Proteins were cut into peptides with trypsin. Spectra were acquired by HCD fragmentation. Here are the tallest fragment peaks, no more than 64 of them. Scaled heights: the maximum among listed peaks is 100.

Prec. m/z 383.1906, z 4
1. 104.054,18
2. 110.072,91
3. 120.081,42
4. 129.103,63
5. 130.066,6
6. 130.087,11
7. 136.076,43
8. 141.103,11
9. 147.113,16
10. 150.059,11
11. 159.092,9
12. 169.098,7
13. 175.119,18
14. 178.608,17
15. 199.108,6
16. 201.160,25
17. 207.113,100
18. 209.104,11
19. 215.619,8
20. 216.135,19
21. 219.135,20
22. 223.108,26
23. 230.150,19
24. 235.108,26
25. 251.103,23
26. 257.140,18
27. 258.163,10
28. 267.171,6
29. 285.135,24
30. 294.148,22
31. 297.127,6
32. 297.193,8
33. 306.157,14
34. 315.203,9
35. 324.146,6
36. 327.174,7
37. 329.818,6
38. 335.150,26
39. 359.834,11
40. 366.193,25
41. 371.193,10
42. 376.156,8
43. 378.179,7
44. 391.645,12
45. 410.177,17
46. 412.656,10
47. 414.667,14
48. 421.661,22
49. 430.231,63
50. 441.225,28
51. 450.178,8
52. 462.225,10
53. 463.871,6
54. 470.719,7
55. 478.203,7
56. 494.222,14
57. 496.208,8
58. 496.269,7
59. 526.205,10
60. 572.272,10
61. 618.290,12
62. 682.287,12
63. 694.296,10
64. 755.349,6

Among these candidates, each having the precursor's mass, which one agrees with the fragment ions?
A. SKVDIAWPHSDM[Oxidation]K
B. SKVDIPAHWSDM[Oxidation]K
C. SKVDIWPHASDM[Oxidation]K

Answer: B
b and y ions matched in the spectrum: 9 for A, 11 for B and 9 for C.

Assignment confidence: 99%
What each peak is:
110.07  imm H
430.23  b4
129.10  y1-H2O
294.15  y2
216.14  b2
230.15  y2-CH4SO
104.05  imm M
410.18  y6++
147.11  y1
494.22  y8++
306.16  internal PAH
682.29  y5
618.29  y5-CH4SO
130.09  y1-NH3
694.30  internal PAHWSD
462.23  y8-CH4SO++
526.21  internal HWSD
159.09  imm W
315.20  b3
297.19  b3-H2O
496.21  y4
215.62  b4++
378.18  y6-CH4SO++
478.20  y4-H2O
199.11  b2-NH3
755.35  y6-CH4SO
329.82  y8+++